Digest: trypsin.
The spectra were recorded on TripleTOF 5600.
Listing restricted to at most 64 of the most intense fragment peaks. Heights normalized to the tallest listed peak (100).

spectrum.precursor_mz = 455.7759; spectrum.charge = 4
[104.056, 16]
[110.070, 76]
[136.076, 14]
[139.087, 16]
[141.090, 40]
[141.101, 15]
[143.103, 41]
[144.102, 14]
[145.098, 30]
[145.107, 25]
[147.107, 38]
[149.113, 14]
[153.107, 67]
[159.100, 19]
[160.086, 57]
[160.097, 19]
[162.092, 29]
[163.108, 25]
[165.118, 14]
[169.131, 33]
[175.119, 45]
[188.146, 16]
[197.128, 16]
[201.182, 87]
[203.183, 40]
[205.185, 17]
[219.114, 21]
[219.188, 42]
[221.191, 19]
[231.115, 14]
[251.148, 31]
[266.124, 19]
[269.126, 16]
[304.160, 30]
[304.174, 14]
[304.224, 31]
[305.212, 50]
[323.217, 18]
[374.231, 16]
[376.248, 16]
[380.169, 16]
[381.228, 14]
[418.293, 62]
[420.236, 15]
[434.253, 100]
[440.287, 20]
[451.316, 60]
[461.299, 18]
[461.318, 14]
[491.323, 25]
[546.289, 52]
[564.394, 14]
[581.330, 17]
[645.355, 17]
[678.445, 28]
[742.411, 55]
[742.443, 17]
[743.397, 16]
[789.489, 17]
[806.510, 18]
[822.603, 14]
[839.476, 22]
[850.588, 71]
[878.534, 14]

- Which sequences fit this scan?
  [+304.2054]-LK[+304.2054]MPPVLEER (almost certain)

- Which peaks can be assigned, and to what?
  y1 = 175.12 | y2 = 304.16 | intact tag = 305.21 | b1 = 418.29 | y7++ = 420.24 | b3++ = 491.32 | y4 = 546.29 | y5 = 645.36 | y6 = 742.41 | a2 = 822.60 | y7 = 839.48 | b2 = 850.59

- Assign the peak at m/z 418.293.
  Ion b1 is the peak at m/z 418.293: the first residue (L), charge 1+.